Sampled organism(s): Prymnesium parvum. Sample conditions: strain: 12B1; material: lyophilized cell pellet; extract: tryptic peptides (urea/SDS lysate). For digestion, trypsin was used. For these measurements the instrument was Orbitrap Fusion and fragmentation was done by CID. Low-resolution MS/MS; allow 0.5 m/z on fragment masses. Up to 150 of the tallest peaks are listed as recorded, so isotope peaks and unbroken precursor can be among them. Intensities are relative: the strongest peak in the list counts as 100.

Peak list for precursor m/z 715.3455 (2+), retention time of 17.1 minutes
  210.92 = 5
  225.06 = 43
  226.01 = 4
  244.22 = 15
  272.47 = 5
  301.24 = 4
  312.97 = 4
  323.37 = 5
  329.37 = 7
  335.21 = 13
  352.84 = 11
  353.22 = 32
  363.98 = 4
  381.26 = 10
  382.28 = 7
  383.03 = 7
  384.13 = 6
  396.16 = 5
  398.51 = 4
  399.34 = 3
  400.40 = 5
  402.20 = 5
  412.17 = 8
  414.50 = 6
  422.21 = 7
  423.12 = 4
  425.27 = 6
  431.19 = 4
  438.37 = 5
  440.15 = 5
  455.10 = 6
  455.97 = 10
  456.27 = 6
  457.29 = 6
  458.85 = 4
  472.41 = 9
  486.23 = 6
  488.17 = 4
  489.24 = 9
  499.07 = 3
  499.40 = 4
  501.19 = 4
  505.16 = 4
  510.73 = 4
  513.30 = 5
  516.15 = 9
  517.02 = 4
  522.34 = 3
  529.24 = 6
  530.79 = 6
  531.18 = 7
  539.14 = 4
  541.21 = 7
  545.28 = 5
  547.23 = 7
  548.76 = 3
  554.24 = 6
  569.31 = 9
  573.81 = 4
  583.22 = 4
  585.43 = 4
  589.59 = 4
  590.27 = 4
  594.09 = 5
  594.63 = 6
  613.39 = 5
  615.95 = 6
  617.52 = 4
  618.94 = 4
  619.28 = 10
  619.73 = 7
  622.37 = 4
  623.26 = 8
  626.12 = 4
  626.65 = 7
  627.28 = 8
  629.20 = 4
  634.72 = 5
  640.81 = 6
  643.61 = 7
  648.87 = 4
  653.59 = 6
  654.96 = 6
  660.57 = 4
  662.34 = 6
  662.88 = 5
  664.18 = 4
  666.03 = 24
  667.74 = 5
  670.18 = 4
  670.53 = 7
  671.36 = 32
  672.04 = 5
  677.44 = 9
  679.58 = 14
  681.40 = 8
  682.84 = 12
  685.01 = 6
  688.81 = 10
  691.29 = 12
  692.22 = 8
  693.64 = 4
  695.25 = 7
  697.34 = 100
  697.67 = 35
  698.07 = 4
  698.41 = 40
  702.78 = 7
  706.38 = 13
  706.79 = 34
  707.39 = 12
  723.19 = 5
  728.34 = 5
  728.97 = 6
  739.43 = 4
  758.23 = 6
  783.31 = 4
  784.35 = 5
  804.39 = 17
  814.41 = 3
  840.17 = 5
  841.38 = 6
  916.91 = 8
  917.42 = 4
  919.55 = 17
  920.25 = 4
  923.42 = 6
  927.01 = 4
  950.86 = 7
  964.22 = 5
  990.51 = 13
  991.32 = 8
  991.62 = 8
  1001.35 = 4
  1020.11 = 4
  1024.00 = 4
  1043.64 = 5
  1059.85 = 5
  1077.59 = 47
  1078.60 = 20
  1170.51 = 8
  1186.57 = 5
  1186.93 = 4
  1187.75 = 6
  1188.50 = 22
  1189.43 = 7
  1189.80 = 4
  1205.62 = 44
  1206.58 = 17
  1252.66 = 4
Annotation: 225.06: b2 | 244.22: y2 | 335.21: b3-H2O | 353.22: b3 | 422.21: b4-H2O | 440.15: b4 | 489.24: y5 | 590.27: y6 | 691.29: y7 | 706.38: prec-H2O 2+ | 739.43: b7 | 804.39: y8 | 919.55: y9 | 923.42: b9-H2O | 990.51: y10 | 991.32: y10 iso1 | 1077.59: y11 | 1078.60: y11 iso1 | 1186.57: b12 | 1188.50: y12-NH3 | 1189.43: y12-NH3 iso1 | 1205.62: y12 | 1206.58: y12 iso1
Top candidate: SHQSADITTTGSPK [0.99]
Modifications: none | Molecular formula: C58H96N18O24 | Calculated monoisotopic mass: 1428.6845 Da | Precursor mass error: -5.6 ppm | Intensity explained: 28% | Bond coverage: 9 of 13 | Protein match: Uncharacterized protein (AB1Y20_023525, A0AB34JE04) | Residues: 114-127 | Organism: Prymnesium parvum | Measured neutral mass: 1428.676 Da